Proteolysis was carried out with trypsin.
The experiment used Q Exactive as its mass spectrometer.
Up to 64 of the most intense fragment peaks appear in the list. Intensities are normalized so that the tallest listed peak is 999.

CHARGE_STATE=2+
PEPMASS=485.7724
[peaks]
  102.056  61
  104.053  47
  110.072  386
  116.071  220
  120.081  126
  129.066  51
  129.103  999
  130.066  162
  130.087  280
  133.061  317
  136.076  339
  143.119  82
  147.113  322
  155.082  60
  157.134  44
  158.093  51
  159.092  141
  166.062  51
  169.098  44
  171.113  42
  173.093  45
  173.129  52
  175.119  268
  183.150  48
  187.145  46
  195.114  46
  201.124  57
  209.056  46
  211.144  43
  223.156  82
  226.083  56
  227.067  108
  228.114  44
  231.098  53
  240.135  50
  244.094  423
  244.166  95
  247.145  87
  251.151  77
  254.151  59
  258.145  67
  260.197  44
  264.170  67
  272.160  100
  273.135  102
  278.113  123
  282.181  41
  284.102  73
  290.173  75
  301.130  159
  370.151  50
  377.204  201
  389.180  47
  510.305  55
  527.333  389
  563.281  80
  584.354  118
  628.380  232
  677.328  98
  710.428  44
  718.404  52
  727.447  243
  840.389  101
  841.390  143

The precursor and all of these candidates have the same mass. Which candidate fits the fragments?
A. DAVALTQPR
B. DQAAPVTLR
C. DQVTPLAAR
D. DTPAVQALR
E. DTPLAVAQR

DQVTPLAAR, listed as C. Matched b and y ions by option: 1 for A, 3 for B, 6 for C, 1 for D and 1 for E.

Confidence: 90%
Peak labels: 244.094 = b2 | 527.333 = y5 | 175.119 = y1 | 727.447 = y7 | 628.380 = y6 | 227.067 = b2-NH3 | 264.170 = y5 2+ | 226.083 = b2-H2O | 510.305 = y5-NH3 | 158.093 = y1-NH3 | 710.428 = y7-NH3 | 282.181 = int(PLA)